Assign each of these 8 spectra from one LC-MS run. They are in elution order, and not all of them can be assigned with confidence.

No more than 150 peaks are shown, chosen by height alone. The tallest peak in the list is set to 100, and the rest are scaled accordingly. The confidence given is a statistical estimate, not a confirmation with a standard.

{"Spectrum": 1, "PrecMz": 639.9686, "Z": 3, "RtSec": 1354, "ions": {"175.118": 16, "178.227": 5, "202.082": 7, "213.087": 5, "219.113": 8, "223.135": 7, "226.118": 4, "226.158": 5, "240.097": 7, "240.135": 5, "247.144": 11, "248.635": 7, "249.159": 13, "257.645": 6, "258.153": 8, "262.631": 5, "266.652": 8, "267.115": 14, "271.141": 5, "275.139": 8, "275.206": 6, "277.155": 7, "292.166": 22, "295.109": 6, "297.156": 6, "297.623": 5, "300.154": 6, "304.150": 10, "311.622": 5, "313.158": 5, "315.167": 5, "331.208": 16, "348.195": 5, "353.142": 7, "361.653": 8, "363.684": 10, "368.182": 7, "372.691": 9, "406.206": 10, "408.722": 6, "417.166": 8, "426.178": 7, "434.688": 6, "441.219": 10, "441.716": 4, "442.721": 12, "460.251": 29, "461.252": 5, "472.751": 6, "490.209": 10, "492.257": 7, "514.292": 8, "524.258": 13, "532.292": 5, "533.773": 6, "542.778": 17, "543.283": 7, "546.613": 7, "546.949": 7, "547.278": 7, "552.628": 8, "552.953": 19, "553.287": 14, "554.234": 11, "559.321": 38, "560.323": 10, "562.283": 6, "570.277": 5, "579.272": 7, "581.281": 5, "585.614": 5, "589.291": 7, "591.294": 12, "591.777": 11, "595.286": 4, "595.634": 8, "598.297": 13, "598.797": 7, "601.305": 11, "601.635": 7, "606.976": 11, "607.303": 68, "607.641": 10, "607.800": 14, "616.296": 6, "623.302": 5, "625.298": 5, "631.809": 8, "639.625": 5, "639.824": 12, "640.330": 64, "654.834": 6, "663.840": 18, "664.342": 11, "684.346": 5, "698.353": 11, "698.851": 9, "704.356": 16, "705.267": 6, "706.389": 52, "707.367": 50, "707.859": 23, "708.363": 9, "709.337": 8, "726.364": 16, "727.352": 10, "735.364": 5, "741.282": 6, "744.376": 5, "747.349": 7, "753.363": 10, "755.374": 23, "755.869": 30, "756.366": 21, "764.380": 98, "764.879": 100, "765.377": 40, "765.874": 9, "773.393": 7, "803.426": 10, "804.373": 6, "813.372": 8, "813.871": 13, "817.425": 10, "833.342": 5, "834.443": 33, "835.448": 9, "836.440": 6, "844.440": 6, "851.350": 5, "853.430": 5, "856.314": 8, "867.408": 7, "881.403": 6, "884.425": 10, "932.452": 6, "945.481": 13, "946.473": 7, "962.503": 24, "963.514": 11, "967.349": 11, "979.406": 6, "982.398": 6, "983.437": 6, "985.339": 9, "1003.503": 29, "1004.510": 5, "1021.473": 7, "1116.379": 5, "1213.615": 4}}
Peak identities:
175.12 y1 +R
223.14 y4^2+ +GRG
532.29 y5 +S
266.65 y5^2+
744.38 y7 +PD
372.69 y7^2+
982.40 y9 +GT[+79.9663]
591.78 y11^2+ +TV
813.37 y15^2+
292.17 b2 +YK
406.21 b3 +N
735.36 b6 +SLE
368.18 b6^2+
514.29 y5-H2O
257.65 y5-H2O^2+
726.36 y7-H2O
727.35 y7-NH3
363.68 y7-H2O^2+
884.43 y9-H3PO4
442.72 y9-H3PO4^2+
492.26 y10-H3PO4^2+
542.78 y11-H3PO4^2+
1213.62 y12-H3PO4
607.30 y12-H3PO4^2+
663.84 y13-H3PO4^2+
707.37 y14-H3PO4^2+
747.35 y14-H2O^2+
764.38 y15-H3PO4^2+
804.37 y15-H2O^2+
275.14 b2-NH3
589.29 b5-NH3
606.98 precursor-H3PO4^3+
297.16 internal-NSL-H2O
315.17 internal-NSL
543.28 y11-H3PO4^2+ 13C
607.80 y12-H3PO4^2+ 13C
664.34 y13-H3PO4^2+ 13C
764.88 y15-H3PO4^2+ 13C
765.38 y15-H3PO4^2+ 13C2
765.87 y15-H3PO4^2+ 13C3
813.87 y15^2+ 13C
Suggested sequence: YKNSLETVGT[+79.9663]PDSGRGR with an M+1 precursor
Confidence in the match: 80%
Not ruled out: YKNSLETVGTPDS[+79.9663]GRGR with an M+1 precursor - 15%
Taxon: Mus musculus

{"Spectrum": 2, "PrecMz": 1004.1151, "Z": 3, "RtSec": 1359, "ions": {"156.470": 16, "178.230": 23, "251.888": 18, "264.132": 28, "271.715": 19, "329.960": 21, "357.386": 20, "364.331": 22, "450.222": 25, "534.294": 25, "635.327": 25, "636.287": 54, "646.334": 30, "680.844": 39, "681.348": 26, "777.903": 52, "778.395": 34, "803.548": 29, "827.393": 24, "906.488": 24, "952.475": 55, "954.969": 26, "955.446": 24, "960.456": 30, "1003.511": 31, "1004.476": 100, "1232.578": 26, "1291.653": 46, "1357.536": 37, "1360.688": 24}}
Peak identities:
534.29 y6
635.33 y7 +T
952.48 y10 +GPY
1291.65 y14
646.33 y14^2+
1357.54 b12
1360.69 y15-H3PO4
680.84 y15-H3PO4^2+
777.90 y17-H3PO4^2+
636.29 b6-H3PO4
681.35 y15-H3PO4^2+ 13C
Suggested sequence: ADHRSS[+79.9663]PNVANQPPS[+79.9663]PGGKGPYTSGTAAK with an M+1 precursor
Confidence in the match: 70%
Not ruled out: ADHRS[+79.9663]SPNVANQPPS[+79.9663]PGGKGPYTSGTAAK with an M+1 precursor - 15%; something unlisted - 15%
Taxon: Mus musculus

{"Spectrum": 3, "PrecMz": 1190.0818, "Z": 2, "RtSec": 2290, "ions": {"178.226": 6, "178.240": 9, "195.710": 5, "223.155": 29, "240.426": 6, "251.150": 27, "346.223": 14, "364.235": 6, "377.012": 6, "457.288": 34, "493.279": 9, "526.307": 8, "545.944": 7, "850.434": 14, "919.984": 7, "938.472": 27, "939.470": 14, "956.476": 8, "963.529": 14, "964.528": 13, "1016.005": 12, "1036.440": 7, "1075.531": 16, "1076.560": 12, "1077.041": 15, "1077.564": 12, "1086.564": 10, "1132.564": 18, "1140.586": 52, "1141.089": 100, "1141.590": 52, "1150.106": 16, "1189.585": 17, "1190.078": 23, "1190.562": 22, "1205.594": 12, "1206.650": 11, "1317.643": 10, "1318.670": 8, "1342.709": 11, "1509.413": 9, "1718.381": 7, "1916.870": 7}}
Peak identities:
457.29 y4
1036.44 y9
251.15 b2 +HI
364.24 b3 +L
493.28 b4 +E
850.43 b9
963.53 b10 +I
1342.71 b13 +IEH
526.31 y5-H3PO4
938.47 y9-H3PO4
1075.53 y10-H3PO4
1317.64 y12-H3PO4
346.22 b3-H2O
223.16 a2
1140.59 precursor-H3PO4^2+
1189.59 precursor^2+
939.47 y9-H3PO4 13C
964.53 b10 13C
1141.09 precursor-H3PO4^2+ 13C
1141.59 precursor-H3PO4^2+ 13C2
1190.08 precursor^2+ 13C
Suggested sequence: HILEGGSGVIIEHPGEES[+79.9663]PGRK with an M+1 precursor
Confidence in the match: 90%
Calculated mass: 2377.1427 Da; Matched intensity: 69%; Taxon: Mus musculus

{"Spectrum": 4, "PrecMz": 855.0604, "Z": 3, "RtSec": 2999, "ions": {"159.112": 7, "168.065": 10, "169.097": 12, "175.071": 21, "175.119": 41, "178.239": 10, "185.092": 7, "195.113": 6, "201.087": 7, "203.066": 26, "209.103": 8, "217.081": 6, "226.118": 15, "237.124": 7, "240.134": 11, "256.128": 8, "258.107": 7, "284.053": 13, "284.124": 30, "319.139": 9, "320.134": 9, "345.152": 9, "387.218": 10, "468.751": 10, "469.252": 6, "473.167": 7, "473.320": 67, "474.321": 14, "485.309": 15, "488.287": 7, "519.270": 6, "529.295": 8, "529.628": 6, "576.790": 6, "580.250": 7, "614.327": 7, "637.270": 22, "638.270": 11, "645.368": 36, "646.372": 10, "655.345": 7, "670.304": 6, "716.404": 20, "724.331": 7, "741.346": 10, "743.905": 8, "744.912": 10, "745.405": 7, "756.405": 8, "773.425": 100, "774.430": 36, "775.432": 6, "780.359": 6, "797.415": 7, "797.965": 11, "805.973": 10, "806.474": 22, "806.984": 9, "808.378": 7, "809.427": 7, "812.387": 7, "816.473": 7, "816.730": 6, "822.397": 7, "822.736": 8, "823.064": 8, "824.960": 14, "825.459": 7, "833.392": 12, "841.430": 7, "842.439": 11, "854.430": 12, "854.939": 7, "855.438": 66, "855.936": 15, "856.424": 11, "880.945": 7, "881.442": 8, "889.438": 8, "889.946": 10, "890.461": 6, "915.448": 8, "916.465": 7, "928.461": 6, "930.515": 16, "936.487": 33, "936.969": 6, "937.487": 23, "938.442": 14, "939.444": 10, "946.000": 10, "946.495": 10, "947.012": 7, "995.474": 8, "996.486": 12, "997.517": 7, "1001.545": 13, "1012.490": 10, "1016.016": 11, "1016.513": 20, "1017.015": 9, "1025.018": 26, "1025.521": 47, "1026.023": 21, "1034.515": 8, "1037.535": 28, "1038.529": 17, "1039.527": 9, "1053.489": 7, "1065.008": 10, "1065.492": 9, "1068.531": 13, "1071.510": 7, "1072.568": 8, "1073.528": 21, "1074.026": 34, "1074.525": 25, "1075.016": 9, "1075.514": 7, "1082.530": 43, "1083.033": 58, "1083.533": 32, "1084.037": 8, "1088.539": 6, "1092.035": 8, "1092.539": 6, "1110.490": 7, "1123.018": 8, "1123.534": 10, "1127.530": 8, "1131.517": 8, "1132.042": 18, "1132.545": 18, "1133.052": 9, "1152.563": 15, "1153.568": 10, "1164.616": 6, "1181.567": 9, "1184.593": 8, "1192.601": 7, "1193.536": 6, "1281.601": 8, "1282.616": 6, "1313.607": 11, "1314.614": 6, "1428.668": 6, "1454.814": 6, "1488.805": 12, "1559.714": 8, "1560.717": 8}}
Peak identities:
175.12 y1 +R
473.32 y4 +GLK
645.37 y6 +GD
716.40 y7 +A
773.43 y8 +G
387.22 y8^2+
936.49 y9 +Y
468.75 y9^2+
1037.54 y10 +T
519.27 y10^2+
1152.56 y11 +D
576.79 y11^2+
1281.60 y12 +E
1131.52 y21^2+
203.07 b2 +DS
915.45 b9
756.41 y8-NH3
889.44 y17-H3PO4^2+
1025.02 y20-H3PO4^2+
1065.01 y20-H2O^2+
1065.49 y20-NH3^2+
1082.53 y21-H3PO4^2+
1123.02 y21-NH3^2+
284.12 b3-H2O
670.30 b7-H2O
741.35 b8-H2O
1071.51 b11-H3PO4
1184.59 b12-H3PO4
1428.67 b14-H3PO4
175.07 a2
822.40 precursor-H3PO4^3+
217.08 internal-DT
469.25 y9^2+ 13C
474.32 y4 13C
646.37 y6 13C
774.43 y8 13C
775.43 y8 13C2
822.74 precursor-H3PO4^3+ 13C
823.06 precursor-H3PO4^3+ 13C2
889.95 y17-H3PO4^2+ 13C
937.49 y9 13C
1025.52 y20-H3PO4^2+ 13C
1026.02 y20-H3PO4^2+ 13C2
1038.53 y10 13C
1039.53 y10 13C2
1083.03 y21-H3PO4^2+ 13C
1083.53 y21-H3PO4^2+ 13C2
1084.04 y21-H3PO4^2+ 13C3
1153.57 y11 13C
Suggested sequence: DSVN[+0.9840]GTLARS[+79.9663]SLEDTYGAGDGLKR
Confidence in the match: 90%
Calculated mass: 2562.1599 Da; Mass error: -0.2 ppm; Matched intensity: 48%; Taxon: Mus musculus

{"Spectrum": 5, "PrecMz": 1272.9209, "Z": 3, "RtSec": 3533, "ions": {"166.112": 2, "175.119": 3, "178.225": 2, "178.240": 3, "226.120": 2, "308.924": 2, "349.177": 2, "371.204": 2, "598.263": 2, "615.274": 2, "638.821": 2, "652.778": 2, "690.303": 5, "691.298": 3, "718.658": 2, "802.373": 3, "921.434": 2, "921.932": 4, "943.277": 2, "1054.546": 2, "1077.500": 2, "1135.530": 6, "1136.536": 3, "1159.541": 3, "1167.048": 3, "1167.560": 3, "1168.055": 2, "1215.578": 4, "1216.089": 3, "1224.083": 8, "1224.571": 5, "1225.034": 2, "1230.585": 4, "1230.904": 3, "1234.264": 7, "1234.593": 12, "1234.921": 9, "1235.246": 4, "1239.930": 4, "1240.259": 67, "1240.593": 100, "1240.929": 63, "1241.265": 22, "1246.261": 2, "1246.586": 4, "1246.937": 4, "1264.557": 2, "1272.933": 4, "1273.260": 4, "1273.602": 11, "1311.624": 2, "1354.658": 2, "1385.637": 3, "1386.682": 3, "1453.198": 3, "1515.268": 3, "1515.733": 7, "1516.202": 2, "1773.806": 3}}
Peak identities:
175.12 y1 +R
690.30 y5
1159.54 y9
1385.64 y11 +PE
921.43 y15^2+
1135.53 y19^2+
1264.56 b27^2+
1077.50 y18-NH3^2+
1167.05 b26-H3PO4^2+
1215.58 b27-H3PO4^2+
1239.93 precursor-H3PO4^3+
921.93 y15^2+ 13C
1167.56 b26-H3PO4^2+ 13C
1168.06 b26-H3PO4^2+ 13C2
1216.09 b27-H3PO4^2+ 13C
1240.26 precursor-H3PO4^3+ 13C
1240.59 precursor-H3PO4^3+ 13C2
1240.93 precursor-H3PO4^3+ 13C3
Suggested sequence: SGGGSGGGAARPVS[+79.9663]PSPSVLSEGRNEPELQLDEEQER with an M+1 precursor
Confidence in the match: 20%
Not ruled out: SGGGSGGGAARPVSPS[+79.9663]PSVLSEGRNEPELQLDEEQER with an M+1 precursor - 20%; SGGGS[+79.9663]GGGAARPVSPSPSVLSEGRNEPELQLDEEQER with an M+1 precursor - 5%; SGGGSGGGAARPVSPSPS[+79.9663]VLSEGRNEPELQLDEEQER with an M+1 precursor - 5%; something unlisted - 50%

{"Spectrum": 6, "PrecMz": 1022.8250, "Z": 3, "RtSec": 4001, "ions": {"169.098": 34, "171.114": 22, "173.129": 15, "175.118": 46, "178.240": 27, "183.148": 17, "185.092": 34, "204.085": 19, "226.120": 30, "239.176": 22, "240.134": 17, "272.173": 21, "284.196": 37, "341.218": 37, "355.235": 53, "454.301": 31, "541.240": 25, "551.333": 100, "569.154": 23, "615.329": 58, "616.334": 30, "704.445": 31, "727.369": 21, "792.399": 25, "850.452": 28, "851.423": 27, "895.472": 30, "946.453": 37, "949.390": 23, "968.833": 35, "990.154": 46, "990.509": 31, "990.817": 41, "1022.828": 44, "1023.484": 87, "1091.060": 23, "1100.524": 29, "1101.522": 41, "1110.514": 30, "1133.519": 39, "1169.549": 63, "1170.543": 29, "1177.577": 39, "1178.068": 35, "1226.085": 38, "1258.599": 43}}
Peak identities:
175.12 y1 +R
615.33 y5
171.11 b2 +LG
284.20 b3 +I
355.24 b4 +A
454.30 b5 +V
704.45 b7 +IH
1226.09 b23^2+
551.33 y5-CH4SO
851.42 b17-H2O^2+
341.22 internal-GIAV
616.33 y5 13C
Suggested sequence: LGIAVIHGEAQDAESDLVDGRHS[+79.9663]PPM[+15.9949]VR with an M+1 precursor
Confidence in the match: 50%
Not ruled out: LGIAVIHGEAQDAES[+79.9663]DLVDGRHSPPM[+15.9949]VR with an M+1 precursor - 40%
Taxon: Mus musculus

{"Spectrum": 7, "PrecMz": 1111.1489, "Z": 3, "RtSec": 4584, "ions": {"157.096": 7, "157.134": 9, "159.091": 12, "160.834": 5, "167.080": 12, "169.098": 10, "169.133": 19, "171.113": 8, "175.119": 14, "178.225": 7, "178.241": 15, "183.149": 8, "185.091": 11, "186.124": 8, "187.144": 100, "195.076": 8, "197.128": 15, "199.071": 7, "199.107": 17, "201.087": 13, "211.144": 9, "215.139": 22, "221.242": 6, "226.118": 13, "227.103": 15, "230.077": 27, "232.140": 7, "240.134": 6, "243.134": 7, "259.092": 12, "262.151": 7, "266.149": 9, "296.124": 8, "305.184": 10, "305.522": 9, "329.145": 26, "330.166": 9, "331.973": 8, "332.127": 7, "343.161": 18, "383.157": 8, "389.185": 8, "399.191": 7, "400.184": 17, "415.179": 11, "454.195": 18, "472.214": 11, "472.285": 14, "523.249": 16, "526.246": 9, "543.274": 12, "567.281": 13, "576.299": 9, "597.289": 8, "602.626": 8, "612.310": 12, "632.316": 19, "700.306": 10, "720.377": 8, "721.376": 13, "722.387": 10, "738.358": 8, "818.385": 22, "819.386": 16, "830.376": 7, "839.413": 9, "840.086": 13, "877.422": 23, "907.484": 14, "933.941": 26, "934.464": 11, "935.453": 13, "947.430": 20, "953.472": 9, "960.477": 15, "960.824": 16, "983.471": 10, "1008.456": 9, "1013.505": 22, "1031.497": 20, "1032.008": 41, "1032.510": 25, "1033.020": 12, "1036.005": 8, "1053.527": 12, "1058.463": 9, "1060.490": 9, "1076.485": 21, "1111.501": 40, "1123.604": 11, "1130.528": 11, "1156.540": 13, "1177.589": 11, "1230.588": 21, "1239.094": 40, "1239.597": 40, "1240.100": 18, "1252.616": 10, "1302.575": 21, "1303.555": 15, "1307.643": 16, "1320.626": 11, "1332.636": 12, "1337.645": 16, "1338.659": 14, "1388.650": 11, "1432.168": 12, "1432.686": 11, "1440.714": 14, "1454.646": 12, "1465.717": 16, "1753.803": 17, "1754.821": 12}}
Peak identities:
175.12 y1 +R
262.15 y2 +S
472.29 y4 +PL
818.39 y7 +GEC[+57.0215]
947.43 y8 +E
1076.49 y9 +E
1302.58 y11 +PE
632.32 b6
953.47 b9 +FSS
1058.46 y9-H2O
935.45 b9-H2O
1337.65 b13-H2O
819.39 y7 13C
1338.66 b13-H2O 13C
Suggested sequence: KISSESFSSLSSDYLETS[+79.9663]PEEEGEC[+57.0215]PLSR with an M+1 precursor
Confidence in the match: 35%
Not ruled out: KISSESFSSLSSDY[+79.9663]LETSPEEEGEC[+57.0215]PLSR with an M+1 precursor - 10%; KISS[+79.9663]ESFSSLSSDYLETSPEEEGEC[+57.0215]PLSR with an M+1 precursor - 5%; KISSES[+79.9663]FSSLSSDYLETSPEEEGEC[+57.0215]PLSR with an M+1 precursor - 5%; something unlisted - 45%

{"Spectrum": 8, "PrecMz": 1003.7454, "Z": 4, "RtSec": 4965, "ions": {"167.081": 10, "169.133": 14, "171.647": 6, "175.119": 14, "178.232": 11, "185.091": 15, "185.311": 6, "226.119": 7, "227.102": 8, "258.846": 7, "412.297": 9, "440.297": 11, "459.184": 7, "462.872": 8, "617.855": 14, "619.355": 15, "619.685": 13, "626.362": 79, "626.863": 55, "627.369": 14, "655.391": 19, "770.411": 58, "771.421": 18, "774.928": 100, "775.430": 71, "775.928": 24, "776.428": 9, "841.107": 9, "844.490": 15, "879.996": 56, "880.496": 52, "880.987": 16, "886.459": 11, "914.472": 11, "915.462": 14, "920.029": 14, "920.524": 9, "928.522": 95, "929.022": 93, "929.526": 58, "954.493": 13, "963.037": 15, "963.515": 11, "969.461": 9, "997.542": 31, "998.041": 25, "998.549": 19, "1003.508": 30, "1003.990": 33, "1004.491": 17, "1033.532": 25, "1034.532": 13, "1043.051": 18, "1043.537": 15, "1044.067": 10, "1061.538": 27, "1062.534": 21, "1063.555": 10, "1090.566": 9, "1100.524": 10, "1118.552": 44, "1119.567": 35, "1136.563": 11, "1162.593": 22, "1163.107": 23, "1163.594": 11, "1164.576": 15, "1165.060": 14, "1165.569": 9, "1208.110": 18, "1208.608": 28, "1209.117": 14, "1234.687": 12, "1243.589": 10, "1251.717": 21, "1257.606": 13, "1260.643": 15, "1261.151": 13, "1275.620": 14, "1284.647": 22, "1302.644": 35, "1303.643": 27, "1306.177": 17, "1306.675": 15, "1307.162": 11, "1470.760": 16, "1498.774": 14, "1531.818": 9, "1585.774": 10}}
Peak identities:
175.12 y1 +R
844.49 y8
1251.72 y12
626.36 y12^2+
774.93 y15^2+ +PAE
880.00 y17^2+ +PL
928.52 y18^2+ +P
619.36 y18^3+
440.30 b4
655.39 b6 +SQ
1234.69 y12-NH3
617.86 y12-NH3^2+
1531.82 y15-NH3
963.04 y19-H3PO4^2+
1043.05 y20-H3PO4^2+
1208.11 y24-H3PO4^2+
1306.18 y26-H3PO4^2+
1043.54 b10-NH3
167.08 internal-PS-H2O
185.09 internal-PS
227.10 internal-EP
619.69 y18^3+ 13C
626.86 y12^2+ 13C
627.37 y12^2+ 13C2
775.43 y15^2+ 13C
775.93 y15^2+ 13C2
776.43 y15^2+ 13C3
880.50 y17^2+ 13C
929.02 y18^2+ 13C
929.53 y18^2+ 13C2
1208.61 y24-H3PO4^2+ 13C
1209.12 y24-H3PO4^2+ 13C2
1306.68 y26-H3PO4^2+ 13C
Suggested sequence: RGLLSQNGSFGPSPVSGGEC[+57.0215]S[+79.9663]PPLPAEPPGRPLSATLSR with an M+2 precursor
Confidence in the match: 85%
Not ruled out: something unlisted - 15%
Calculated mass: 4008.9517 Da; Matched intensity: 52%; Taxon: Mus musculus

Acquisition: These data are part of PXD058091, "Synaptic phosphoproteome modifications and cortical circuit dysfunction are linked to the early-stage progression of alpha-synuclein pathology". Sample origin: Mus musculus. Digestion protease: trypsin. Acquisition: HCD on Orbitrap Fusion Lumos.